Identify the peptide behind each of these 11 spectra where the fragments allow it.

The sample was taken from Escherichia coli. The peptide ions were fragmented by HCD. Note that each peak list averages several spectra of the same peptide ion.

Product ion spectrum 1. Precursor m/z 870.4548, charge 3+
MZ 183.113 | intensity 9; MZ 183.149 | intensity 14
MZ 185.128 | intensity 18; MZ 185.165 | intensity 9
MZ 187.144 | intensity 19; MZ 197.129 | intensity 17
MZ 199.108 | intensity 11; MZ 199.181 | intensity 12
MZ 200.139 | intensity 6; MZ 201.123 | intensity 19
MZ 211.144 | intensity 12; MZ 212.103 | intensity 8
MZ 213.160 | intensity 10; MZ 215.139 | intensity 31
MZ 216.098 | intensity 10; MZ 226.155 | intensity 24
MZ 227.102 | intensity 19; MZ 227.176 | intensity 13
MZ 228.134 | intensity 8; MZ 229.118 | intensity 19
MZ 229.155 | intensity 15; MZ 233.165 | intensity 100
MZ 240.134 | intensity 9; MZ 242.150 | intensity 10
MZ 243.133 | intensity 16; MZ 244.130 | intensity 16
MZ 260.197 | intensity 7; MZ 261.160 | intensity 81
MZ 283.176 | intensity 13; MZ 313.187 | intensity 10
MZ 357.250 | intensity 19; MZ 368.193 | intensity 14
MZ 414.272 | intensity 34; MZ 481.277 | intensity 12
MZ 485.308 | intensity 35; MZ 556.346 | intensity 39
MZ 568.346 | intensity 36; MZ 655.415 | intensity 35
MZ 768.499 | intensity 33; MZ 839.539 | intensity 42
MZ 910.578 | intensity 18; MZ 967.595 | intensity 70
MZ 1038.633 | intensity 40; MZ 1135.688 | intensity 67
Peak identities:
* 260.197 = y2 +KL
* 357.250 = y3 +P
* 414.272 = y4 +G
* 485.308 = y5 +A
* 556.346 = y6 +A
* 655.415 = y7 +V
* 768.499 = y8 +L
* 839.539 = y9 +A
* 910.578 = y10 +A
* 967.595 = y11 +G
* 1038.633 = y12 +A
* 1135.688 = y13 +P
* 568.346 = y13++
* 261.160 = b2 +LF
* 233.165 = a2
* 185.128 = AL internal
* 185.165 = LV-CO internal
* 199.108 = TP internal
* 201.123 = ID-CO internal
* 213.160 = LV internal
* 226.155 = PK internal
* 229.118 = ID internal
* 242.150 = VAA internal
* 244.130 = DK internal
* 283.176 = GPK internal
* 313.187 = GAAL internal
* 368.193 = PAGAA internal
* 481.277 = PAGAAL internal
Assignment: LFIDN[+0.9840]FDKYTDTPAGAALVAAGPKL [99%]
PTMs: deamidation on N5 | Formula: C121H185N27O37 | Calculated mass: 2608.3425 Da | Taxon: Escherichia coli

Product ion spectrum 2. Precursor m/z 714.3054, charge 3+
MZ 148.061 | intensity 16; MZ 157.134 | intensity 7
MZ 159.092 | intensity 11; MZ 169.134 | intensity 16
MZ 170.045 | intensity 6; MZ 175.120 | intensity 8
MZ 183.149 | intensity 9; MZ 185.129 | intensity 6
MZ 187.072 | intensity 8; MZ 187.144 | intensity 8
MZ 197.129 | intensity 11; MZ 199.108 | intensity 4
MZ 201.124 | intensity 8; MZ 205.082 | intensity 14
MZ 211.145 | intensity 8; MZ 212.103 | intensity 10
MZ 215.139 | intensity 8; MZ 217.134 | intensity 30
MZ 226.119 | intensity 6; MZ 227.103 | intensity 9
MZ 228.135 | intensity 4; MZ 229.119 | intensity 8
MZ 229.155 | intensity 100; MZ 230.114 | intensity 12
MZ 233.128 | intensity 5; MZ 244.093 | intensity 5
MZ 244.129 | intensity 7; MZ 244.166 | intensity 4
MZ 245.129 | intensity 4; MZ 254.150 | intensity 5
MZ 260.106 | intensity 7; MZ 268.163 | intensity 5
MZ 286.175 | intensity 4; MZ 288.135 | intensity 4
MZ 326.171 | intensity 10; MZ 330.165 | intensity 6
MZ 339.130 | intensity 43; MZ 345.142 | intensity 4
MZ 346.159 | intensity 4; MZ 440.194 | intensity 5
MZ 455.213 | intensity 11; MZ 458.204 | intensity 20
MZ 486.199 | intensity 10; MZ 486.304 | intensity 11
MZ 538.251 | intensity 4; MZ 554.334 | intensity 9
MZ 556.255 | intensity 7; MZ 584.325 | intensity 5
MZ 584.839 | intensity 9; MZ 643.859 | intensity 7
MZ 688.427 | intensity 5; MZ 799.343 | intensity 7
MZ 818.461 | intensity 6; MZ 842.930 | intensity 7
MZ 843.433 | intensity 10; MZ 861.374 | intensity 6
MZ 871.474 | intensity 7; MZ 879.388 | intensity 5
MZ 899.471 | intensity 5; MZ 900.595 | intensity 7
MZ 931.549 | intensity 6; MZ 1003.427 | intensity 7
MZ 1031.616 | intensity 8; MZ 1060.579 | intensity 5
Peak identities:
* 148.061 = y1 +E
* 205.082 = y2 +G
* 1003.427 = y9
* 229.119 = b2 +LD
* 330.165 = b3 +T
* 879.388 = b7
* 187.072 = y2-H2O
* 861.374 = b7-H2O
* 201.124 = a2
* 159.092 = imm(W)
Assignment: LDTWFSEMQPVEETQDGE [90%]
PTMs: none | Formula: C92H133N21O36S | Calculated mass: 2139.8943 Da | Taxon: Escherichia coli

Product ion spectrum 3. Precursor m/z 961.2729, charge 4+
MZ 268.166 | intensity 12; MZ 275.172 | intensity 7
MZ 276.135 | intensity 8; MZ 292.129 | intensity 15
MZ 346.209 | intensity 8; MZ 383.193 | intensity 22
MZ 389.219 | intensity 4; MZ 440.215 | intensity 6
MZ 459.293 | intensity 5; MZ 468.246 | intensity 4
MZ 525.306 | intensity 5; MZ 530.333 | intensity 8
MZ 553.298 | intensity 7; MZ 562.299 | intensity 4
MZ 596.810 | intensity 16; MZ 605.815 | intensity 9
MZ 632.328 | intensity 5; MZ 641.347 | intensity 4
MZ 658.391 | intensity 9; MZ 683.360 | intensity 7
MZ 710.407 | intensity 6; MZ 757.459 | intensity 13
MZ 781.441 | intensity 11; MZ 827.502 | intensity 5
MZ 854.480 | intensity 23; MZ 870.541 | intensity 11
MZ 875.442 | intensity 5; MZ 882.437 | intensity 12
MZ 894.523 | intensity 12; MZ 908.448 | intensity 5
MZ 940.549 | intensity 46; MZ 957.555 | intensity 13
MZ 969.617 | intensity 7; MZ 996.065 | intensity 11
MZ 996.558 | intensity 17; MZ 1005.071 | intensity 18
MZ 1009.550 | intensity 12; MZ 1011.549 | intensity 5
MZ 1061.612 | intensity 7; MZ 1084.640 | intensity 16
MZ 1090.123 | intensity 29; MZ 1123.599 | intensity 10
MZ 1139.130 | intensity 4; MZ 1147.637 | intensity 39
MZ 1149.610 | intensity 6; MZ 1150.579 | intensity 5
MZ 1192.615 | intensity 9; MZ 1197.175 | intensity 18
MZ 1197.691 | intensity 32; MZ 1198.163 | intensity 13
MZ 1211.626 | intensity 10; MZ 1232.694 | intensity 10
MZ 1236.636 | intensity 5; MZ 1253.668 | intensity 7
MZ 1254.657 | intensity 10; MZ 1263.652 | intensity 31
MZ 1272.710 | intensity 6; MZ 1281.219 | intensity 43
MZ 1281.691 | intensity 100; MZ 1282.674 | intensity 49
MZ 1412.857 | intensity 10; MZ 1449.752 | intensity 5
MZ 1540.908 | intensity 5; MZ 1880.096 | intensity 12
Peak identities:
* 275.172 = y3 +GAK
* 346.209 = y4 +A
* 459.293 = y5 +L
* 530.333 = y6 +A
* 658.391 = y7 +Q
* 757.459 = y8 +V
* 870.541 = y9 +I
* 969.617 = y10 +V
* 1084.640 = y11 +D
* 1412.857 = y14 +SKI
* 1540.908 = y15 +Q
* 827.502 = y16++ +L
* 1880.096 = y18 +PE
* 940.549 = y18++
* 1005.071 = y19++ +E
* 1061.612 = y20++ +I
* 1090.123 = y21++ +G
* 1147.637 = y22++ +D
* 1197.175 = y23++ +V
* 1232.694 = y24++ +A
* 1281.219 = y25++ +P
* 854.480 = y25+++
* 389.219 = b4
* 710.407 = b7 +IAH
* 781.441 = b8 +A
* 894.523 = b9 +L
* 1009.550 = b10 +D
* 1123.599 = b11 +N
* 562.299 = b11++
* 605.815 = b12++ +S
* 1449.752 = b15 +APA
* 996.065 = y19-H2O++
* 996.558 = y19-NH3++
* 1139.130 = y22-NH3++
* 1272.710 = y25-NH3++
* 553.298 = b11-H2O++
* 1192.615 = b12-H2O
* 596.810 = b12-H2O++
* 1263.652 = b13-H2O
* 632.328 = b13-H2O++
* 268.166 = PAV internal
* 276.135 = GFA internal
* 383.193 = PAVD internal
* 440.215 = PAVDG internal
* 468.246 = PELQ internal
* 1197.691 = y23++ M+1
Assignment: LGFAIAHALDNSAPAVDGIEPELQSKIDVIVQALAGAK [99%]
PTMs: none | Formula: C172H281N45O54 | Calculated mass: 3841.0626 Da | Taxon: Escherichia coli

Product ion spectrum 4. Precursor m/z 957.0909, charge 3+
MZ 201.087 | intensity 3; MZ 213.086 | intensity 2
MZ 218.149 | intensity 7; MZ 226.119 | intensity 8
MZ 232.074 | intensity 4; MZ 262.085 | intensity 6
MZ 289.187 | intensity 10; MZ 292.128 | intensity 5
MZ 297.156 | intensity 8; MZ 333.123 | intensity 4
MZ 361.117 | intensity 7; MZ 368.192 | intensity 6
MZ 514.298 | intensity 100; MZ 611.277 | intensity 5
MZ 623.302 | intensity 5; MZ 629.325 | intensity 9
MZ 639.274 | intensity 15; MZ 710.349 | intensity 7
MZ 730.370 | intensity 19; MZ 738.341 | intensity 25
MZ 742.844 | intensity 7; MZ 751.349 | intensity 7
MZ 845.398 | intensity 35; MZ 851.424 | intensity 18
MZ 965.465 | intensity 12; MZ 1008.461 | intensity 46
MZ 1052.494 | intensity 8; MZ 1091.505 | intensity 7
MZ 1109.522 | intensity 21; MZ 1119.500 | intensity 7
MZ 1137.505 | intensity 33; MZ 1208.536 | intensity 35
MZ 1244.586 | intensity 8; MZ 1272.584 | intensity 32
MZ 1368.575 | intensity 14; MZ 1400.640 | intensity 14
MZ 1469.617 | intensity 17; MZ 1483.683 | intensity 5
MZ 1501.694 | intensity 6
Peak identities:
* 218.149 = y2 +AK
* 289.187 = y3 +A
* 514.298 = y5 +PQ
* 629.325 = y6 +D
* 730.370 = y7 +T
* 845.398 = y8 +D
* 1008.461 = y9 +Y
* 1137.505 = y10 +E
* 1208.536 = y11 +A
* 1368.575 = y12 +C[+57.0215]
* 1469.617 = y13 +T
* 639.274 = b6
* 738.341 = b7 +V
* 851.424 = b8 +I
* 965.465 = b9 +N
* 1052.494 = b10 +S
* 1109.522 = b11 +G
* 1272.584 = b12 +Y
* 1400.640 = b13 +Q
* 1501.694 = b14 +T
* 751.349 = b14++
* 1119.500 = y10-H2O
* 1091.505 = b11-H2O
* 1483.683 = b14-H2O
* 611.277 = a6
* 710.349 = a7
* 1244.586 = a12
* 201.087 = AE internal
* 213.086 = DP internal
* 226.119 = PQ internal
* 232.074 = C[+57.0215]A internal
* 262.085 = TC[+57.0215] internal
* 292.128 = YQ internal
* 297.156 = PQA internal
* 333.123 = TC[+57.0215]A internal
* 361.117 = C[+57.0215]AE internal
* 368.192 = PQAA internal
Assignment: LDDTGHVINSGYQTC[+57.0215]AEYDTDPQAAK [99%]
PTMs: carbamidomethylation on C15 | Formula: C120H181N33O47S | Calculated mass: 2868.2508 Da | Taxon: Escherichia coli

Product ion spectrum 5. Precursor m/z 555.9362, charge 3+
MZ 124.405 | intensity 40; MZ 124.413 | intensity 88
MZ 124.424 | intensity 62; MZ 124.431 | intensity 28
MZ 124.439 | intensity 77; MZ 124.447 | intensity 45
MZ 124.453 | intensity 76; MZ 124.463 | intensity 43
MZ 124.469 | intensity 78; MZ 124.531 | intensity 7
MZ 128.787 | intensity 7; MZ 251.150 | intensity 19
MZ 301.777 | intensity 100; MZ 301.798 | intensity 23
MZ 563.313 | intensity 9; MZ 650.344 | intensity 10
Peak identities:
* 563.313 = y5
* 650.344 = y6 +S
* 251.150 = b2 +LH
Assignment: LHADHEQNASTSTVR [60%]

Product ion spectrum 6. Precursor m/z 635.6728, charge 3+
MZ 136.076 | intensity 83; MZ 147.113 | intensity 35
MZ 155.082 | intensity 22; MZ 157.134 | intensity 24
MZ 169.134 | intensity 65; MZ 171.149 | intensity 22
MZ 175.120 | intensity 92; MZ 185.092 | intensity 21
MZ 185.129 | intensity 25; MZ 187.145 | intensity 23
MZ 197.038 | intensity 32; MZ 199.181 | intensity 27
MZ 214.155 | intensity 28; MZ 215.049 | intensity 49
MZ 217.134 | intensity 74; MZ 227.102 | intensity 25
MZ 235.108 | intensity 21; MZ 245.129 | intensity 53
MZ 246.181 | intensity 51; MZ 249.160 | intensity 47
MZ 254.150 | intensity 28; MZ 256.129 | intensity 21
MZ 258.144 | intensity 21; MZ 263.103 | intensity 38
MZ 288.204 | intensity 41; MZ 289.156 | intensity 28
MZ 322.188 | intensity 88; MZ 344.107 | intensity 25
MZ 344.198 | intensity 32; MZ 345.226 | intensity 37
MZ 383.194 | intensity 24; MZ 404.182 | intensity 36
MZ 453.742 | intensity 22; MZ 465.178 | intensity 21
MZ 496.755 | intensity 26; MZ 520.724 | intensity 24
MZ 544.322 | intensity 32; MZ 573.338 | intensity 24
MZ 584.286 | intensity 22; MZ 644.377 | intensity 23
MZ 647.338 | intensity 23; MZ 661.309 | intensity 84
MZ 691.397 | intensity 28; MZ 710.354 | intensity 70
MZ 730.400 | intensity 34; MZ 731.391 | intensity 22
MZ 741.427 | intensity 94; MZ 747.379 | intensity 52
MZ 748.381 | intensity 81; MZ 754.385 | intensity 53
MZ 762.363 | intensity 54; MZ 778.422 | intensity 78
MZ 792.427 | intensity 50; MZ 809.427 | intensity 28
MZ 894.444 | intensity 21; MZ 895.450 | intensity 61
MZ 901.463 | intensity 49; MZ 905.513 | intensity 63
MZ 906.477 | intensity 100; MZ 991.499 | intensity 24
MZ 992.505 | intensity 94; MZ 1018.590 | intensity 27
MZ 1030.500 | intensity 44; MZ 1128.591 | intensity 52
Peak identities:
* 147.113 = y1 +K
* 246.181 = y2 +V
* 710.354 = y6
* 809.427 = y7 +V
* 906.477 = y8 +P
* 453.742 = y8++
* 185.129 = b2 +LA
* 383.194 = b4-H2O
* 157.134 = a2
Assignment: LAESLSEIGVPVFMADVK [90%]
PTMs: none | Formula: C86H141N19O27S | Calculated mass: 1903.9965 Da | Taxon: Escherichia coli

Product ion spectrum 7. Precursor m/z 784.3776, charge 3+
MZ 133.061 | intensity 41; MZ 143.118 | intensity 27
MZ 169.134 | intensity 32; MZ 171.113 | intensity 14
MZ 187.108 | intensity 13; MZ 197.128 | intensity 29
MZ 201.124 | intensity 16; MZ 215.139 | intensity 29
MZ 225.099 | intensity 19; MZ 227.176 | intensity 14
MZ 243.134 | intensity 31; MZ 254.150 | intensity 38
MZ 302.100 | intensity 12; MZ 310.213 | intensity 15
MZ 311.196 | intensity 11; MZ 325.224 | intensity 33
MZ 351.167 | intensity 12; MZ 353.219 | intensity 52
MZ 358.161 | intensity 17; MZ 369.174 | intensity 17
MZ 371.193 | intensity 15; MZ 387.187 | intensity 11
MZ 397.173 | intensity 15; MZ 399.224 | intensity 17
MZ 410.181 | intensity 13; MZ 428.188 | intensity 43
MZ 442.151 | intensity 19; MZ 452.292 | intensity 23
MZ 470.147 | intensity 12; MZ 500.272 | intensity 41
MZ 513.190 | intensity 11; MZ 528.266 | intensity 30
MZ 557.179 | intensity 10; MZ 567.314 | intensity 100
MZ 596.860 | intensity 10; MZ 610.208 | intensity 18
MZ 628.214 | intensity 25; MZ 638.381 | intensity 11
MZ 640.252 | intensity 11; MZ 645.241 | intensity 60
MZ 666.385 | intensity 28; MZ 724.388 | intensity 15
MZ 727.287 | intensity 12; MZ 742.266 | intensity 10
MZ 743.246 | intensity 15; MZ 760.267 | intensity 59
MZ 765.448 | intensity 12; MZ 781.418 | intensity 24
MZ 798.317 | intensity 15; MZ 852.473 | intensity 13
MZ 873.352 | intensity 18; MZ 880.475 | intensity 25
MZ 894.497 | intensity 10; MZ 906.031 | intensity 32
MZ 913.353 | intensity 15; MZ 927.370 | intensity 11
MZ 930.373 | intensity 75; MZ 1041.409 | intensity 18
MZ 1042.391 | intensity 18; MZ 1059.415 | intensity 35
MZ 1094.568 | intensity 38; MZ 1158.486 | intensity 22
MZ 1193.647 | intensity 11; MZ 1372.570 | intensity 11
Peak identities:
* 133.061 = y1 +N
* 428.188 = y4 +HSA
* 645.241 = y6 +GC[+57.0215]
* 760.267 = y7 +D
* 873.352 = y8 +L
* 930.373 = y9 +G
* 1059.415 = y10 +E
* 1158.486 = y11 +V
* 1372.570 = y13 +DV
* 243.134 = b2 +LE
* 358.161 = b3 +D
* 528.266 = b5 +GL
* 724.388 = b7 +PV
* 880.475 = b9 +GV
* 1094.568 = b11 +VD
* 1193.647 = b12 +V
* 410.181 = y4-H2O
* 628.214 = y6-NH3
* 743.246 = y7-NH3
* 913.353 = y9-NH3
* 1041.409 = y10-H2O
* 1042.391 = y10-NH3
* 397.173 = b4-H2O
* 215.139 = a2
* 500.272 = a5
* 852.473 = a9
* 143.118 = GL-CO internal
* 169.134 = PV-CO internal
* 171.113 = GL internal
* 197.128 = PV internal
* 225.099 = HS internal
* 254.150 = PVG internal
* 302.100 = EDG internal
* 310.213 = LPV internal
* 353.219 = PVGV internal
* 371.193 = GVVD internal
* 399.224 = VEGL internal
* 442.151 = GC[+57.0215]HS internal
* 452.292 = PVGVV internal
* 470.147 = DGC[+57.0215]H internal
* 567.314 = PVGVVD internal
Assignment: LEDGLPVGVVDVVEGLDGC[+57.0215]HSAN [99%]
PTMs: carbamidomethylation on C19 | Formula: C99H159N27O37S | Calculated mass: 2350.1111 Da | Taxon: Escherichia coli

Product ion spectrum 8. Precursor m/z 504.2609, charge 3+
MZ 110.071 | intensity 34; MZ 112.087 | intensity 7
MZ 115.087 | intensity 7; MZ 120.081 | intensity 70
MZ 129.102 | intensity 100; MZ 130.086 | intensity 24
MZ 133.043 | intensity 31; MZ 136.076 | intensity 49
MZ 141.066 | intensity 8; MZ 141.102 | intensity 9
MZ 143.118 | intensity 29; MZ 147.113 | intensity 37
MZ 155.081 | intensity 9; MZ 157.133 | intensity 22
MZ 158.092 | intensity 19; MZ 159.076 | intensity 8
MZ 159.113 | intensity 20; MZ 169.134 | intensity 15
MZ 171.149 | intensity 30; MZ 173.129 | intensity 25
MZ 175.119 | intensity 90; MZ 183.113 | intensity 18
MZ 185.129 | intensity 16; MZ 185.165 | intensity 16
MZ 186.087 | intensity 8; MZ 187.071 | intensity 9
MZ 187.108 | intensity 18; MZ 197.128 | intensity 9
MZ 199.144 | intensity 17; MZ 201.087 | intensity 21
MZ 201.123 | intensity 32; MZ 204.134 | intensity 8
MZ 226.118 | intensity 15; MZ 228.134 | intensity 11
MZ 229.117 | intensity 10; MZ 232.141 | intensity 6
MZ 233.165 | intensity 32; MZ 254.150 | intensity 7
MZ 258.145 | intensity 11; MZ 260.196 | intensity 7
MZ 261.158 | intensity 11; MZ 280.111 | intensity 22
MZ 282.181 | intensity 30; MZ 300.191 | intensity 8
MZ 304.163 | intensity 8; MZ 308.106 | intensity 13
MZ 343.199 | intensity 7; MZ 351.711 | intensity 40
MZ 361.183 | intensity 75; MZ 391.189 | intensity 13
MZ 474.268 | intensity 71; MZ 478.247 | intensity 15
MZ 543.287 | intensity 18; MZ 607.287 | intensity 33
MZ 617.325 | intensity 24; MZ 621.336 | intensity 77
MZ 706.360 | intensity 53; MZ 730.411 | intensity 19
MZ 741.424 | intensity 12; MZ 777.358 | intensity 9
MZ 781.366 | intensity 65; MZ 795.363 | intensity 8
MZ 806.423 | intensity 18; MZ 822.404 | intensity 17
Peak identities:
* 175.119 = y1 +R
* 304.163 = y2 +E
* 361.183 = y3 +G
* 474.268 = y4 +I
* 621.336 = y5 +F
* 781.366 = y6 +C[+57.0215]
* 391.189 = y6++
* 129.102 = b2++ +KK
* 617.325 = b6
* 730.411 = b7 +I
* 158.092 = y1-NH3
* 141.066 = TG-H2O internal
* 159.076 = TG internal
* 187.071 = GE internal
* 233.165 = FI-CO internal
* 261.158 = FI internal
* 280.111 = C[+57.0215]F-CO internal
* 308.106 = C[+57.0215]F internal
* 112.087 = imm(R-NH3)
* 120.081 = imm(F)
* 133.043 = imm(C(cam))
Assignment: KKDSTGIC[+57.0215]FIGER [99%]
PTMs: carbamidomethylation on C8 | Formula: C64H107N19O21S | Calculated mass: 1509.7610 Da | Taxon: Escherichia coli

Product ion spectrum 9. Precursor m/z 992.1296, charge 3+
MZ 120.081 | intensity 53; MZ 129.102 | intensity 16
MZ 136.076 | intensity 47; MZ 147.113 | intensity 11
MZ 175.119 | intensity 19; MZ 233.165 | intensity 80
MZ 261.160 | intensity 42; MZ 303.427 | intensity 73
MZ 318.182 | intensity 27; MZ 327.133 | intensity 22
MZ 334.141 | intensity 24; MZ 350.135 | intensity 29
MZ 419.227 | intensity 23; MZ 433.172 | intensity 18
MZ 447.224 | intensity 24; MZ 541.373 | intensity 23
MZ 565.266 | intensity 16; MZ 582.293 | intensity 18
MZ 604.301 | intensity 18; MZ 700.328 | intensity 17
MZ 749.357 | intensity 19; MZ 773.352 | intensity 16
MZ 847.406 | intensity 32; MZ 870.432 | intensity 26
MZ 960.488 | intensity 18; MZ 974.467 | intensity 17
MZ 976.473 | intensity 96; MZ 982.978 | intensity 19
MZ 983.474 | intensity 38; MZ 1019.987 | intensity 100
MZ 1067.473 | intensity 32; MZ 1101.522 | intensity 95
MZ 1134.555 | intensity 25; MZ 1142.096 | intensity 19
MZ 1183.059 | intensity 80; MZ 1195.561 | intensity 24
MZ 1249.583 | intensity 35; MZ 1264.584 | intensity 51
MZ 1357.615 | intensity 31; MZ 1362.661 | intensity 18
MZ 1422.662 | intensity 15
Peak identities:
* 175.119 = y1 +R
* 1067.473 = y10
* 1195.561 = y11 +K
* 870.432 = y17++
* 976.473 = y19++ +PD
* 1019.987 = y20++ +S
* 1101.522 = y21++ +Y
* 1183.059 = y22++ +Y
* 1264.584 = y23++ +Y
* 1357.615 = y25++ +GE
* 261.160 = b2 +LF
* 318.182 = b3 +G
* 447.224 = b4 +E
* 773.352 = b6 +YY
* 233.165 = a2
* 419.227 = a4
* 327.133 = YY internal
* 334.141 = FGE internal
* 350.135 = GEY internal
* 120.081 = imm(F)
* 136.076 = imm(Y)
Assignment: LFGEYYYSPDSLSSGIKSYEEANAGAR [90%]
PTMs: none | Formula: C133H192N32O46 | Calculated mass: 2973.3668 Da

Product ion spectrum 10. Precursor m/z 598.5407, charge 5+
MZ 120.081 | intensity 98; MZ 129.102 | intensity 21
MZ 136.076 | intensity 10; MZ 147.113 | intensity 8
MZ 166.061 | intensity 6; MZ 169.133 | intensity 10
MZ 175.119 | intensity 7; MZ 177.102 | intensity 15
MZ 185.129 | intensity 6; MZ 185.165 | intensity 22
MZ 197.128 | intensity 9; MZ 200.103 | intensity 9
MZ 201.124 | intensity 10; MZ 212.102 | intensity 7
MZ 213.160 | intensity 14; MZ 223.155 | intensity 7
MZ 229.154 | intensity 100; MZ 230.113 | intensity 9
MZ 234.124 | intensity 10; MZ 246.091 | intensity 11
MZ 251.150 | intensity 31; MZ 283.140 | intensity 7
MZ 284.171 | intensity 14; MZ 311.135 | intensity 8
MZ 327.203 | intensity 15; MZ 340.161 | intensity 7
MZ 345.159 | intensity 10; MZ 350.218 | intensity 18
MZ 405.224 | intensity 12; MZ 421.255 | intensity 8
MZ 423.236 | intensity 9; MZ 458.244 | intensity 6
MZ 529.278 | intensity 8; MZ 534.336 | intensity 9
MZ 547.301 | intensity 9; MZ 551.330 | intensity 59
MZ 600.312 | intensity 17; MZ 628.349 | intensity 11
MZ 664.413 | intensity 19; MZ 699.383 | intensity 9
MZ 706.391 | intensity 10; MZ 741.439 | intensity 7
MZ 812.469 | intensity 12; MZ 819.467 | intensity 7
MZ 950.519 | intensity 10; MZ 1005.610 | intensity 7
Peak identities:
* 147.113 = y1 +K
* 284.171 = y2 +H
* 551.330 = y5 +PGL
* 664.413 = y6 +I
* 1005.610 = y9 +DLI
* 251.150 = b2 +LH
* 350.218 = b3 +V
* 421.255 = b4 +A
* 534.336 = b5 +L
* 706.391 = b7 +DG
* 819.467 = b8 +I
* 950.519 = b9 +M
* 129.102 = y1-H2O
* 223.155 = a2
* 169.133 = PV-CO internal
* 185.129 = AL internal
* 197.128 = PV internal
* 201.124 = VT internal
* 405.224 = PGLH internal
* 120.081 = imm(F)
Assignment: LHVALDGIMKPVTSGFGFIDLIIPGLHK [90%]
PTMs: none | Formula: C141H226N34O35S | Calculated mass: 2987.6671 Da | Taxon: Escherichia coli

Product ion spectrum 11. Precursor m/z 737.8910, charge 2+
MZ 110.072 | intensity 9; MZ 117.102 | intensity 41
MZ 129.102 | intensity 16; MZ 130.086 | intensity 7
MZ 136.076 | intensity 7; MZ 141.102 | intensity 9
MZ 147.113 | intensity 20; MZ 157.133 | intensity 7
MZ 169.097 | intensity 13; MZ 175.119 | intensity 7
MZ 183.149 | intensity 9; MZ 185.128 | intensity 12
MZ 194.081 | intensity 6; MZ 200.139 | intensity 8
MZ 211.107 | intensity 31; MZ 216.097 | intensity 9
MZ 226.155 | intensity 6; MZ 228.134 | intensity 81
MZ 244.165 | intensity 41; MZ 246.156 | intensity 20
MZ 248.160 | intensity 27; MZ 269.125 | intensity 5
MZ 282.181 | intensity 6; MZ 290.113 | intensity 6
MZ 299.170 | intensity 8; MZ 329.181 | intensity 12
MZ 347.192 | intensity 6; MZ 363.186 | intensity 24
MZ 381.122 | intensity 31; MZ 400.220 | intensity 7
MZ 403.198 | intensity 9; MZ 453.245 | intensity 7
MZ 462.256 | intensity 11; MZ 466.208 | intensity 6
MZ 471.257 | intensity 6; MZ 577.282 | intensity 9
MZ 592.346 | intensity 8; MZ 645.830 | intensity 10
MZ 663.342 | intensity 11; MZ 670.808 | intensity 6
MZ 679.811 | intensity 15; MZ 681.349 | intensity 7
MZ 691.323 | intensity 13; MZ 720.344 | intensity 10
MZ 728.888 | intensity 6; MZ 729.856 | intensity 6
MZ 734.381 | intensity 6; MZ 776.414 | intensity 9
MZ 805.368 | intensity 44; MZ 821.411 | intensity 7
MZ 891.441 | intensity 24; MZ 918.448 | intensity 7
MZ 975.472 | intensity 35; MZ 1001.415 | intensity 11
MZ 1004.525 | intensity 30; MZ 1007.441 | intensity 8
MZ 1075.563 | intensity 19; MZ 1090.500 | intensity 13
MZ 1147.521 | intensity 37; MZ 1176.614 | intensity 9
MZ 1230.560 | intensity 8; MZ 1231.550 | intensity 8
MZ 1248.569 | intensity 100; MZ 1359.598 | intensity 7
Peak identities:
* 147.113 = y1 +K
* 347.192 = y3 +AE
* 776.414 = y7
* 891.441 = y8 +D
* 1004.525 = y9 +I
* 1075.563 = y10 +A
* 1176.614 = y11 +T
* 645.830 = y12++ +N
* 681.349 = y13++ +A
* 185.128 = b2 +LA
* 299.170 = b3 +N
* 400.220 = b4 +T
* 471.257 = b5 +A
* 129.102 = y1-H2O
* 130.086 = y1-NH3
* 329.181 = y3-H2O
* 453.245 = b5-H2O
* 157.133 = a2
* 728.888 = parent-H2O++
Assignment: LANTAIDSDKVAEK [99%]
PTMs: none | Formula: C62H107N17O24 | Calculated mass: 1473.7675 Da | Taxon: Escherichia coli